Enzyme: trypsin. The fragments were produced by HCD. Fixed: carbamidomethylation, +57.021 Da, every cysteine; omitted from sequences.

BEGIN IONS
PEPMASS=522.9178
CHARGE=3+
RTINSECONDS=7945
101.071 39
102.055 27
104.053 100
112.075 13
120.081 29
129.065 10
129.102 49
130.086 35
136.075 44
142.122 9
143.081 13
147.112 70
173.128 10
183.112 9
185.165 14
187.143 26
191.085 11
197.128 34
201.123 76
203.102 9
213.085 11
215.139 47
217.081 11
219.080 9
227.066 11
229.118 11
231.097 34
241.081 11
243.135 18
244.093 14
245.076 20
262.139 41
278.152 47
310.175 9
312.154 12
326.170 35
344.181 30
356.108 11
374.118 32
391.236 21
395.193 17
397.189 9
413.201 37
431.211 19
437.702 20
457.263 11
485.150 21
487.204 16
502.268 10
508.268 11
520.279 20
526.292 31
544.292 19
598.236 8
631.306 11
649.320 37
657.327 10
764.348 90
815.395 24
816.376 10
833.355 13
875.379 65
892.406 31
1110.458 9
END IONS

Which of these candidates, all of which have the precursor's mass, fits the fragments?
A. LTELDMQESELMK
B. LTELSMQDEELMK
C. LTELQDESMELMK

B fits best. b and y ion matches: 8 for A, 11 for B and 9 for C.

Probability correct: 0.99
Matched peaks: 101.071 = Imm-Q, 102.055 = Imm-E, 104.053 = Imm-M, 129.102 = y1-H2O, 130.086 = y1-NH3, 147.112 = y1, 173.128 = int LS-CO, 183.112 = int LS-H2O, 187.143 = a2, 191.085 = int SM-CO, 197.128 = b2-H2O, 201.123 = int LS, 203.102 = int TE-CO, 213.085 = int TE-H2O, 215.139 = b2, 217.081 = int DE-CO, 219.080 = int SM, 227.066 = int DE-H2O, 231.097 = int TE, 243.135 = int EL, 244.093 = int QD, 245.076 = int DE, 278.152 = y2, 326.170 = b3-H2O, 344.181 = b3, 356.108 = int DEE-H2O, 374.118 = int DEE, 391.236 = y3, 431.211 = int TELS, 437.702 = y7-H2O++, 457.263 = b4, 487.204 = int DEEL, 502.268 = y4-H2O, 520.279 = y4, 544.292 = b5, 631.306 = y5-H2O, 649.320 = y5, 657.327 = b6-H2O, 764.348 = y6, 875.379 = y7-NH3, 892.406 = y7